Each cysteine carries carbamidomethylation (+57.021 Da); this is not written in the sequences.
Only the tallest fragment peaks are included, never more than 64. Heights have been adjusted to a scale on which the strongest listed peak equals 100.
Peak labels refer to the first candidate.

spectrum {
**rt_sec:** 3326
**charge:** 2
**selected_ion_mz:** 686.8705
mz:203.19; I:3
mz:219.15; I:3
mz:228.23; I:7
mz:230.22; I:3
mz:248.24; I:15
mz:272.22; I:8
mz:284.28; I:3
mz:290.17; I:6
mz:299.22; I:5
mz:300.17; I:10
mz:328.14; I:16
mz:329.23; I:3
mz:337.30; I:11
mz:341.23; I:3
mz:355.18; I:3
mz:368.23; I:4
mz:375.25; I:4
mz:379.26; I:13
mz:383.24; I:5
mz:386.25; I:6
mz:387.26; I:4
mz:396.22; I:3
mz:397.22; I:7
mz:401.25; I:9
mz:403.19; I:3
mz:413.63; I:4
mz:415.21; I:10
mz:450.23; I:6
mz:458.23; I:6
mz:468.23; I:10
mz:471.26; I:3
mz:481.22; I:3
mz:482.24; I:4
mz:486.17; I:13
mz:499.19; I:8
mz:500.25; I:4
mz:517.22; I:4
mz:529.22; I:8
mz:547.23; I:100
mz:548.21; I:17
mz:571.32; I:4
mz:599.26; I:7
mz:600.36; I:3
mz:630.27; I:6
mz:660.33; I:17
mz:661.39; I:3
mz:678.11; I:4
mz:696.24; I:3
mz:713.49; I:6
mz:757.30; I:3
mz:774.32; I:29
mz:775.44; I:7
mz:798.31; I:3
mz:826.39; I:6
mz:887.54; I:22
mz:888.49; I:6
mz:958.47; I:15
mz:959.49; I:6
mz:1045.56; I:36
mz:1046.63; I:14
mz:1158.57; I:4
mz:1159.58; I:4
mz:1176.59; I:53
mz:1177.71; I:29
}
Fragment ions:
248.24 → y2
300.17 → a3
328.14 → b3
379.26 → y3
397.22 → b4-H2O
415.21 → b4
450.23 → y4
458.23 → a5
468.23 → b5-H2O
486.17 → b5
529.22 → y5-H2O
547.23 → y5
548.21 → y5+i
571.32 → a6
599.26 → b6
600.36 → b6+i
660.33 → y6
661.39 → y6+i
696.24 → b7-NH3
757.30 → y7-NH3
774.32 → y7
775.44 → y7+i
826.39 → b8
887.54 → y8
888.49 → y8+i
958.47 → y9
959.49 → y9+i
1045.56 → y10
1046.63 → y10+i
1158.57 → y11-H2O
1159.58 → y11-NH3
1176.59 → y11
1177.71 → y11+i
Peptide call: PVMSAINLPAMTK
Reliability: 99%
Calculated mass: 1371.7254 Da
Precursor mass error: +0.7 ppm
Bond coverage: 10 of 12
Termini: one end was not made by the enzyme
Order not fixed by the main ion series: P1-V2, T12-K13

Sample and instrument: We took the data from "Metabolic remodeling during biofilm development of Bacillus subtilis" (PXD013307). Taxonomy: Bacillus subtilis subsp. subtilis NCIB 3610 = ATCC 6051 = DSM 10. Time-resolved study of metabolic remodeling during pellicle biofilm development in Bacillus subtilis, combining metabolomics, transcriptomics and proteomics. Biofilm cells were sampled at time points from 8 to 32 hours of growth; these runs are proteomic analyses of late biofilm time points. The sample: strain: NCIB 3610; material: pellicle biofilm cells; time: 28 h. The proteins were cleaved with trypsin. Fragmentation = HCD. MS2 resolution: low (0.5 m/z tolerance).